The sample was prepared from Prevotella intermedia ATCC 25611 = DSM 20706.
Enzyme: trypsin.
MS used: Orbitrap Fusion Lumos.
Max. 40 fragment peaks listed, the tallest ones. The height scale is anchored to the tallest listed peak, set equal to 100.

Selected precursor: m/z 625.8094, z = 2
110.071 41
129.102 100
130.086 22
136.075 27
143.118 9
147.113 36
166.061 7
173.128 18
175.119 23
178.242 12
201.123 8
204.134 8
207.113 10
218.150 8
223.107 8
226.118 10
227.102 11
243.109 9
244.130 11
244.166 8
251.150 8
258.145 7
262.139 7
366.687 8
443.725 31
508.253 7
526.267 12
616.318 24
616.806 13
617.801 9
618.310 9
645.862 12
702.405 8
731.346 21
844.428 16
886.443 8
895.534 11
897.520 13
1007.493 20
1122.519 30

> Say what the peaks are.
136.075,imm(Y)
175.119,y1
226.118,b2-H2O
227.102,b2-NH3
244.130,b2
616.318,y5
616.806,p-H2O^2
731.346,y6
844.428,y7
1007.493,y8
1122.519,y9

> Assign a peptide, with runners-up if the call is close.
KDYLDNVNNR, 99%

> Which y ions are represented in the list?
y1, y5, y6, y7, y8 and y9.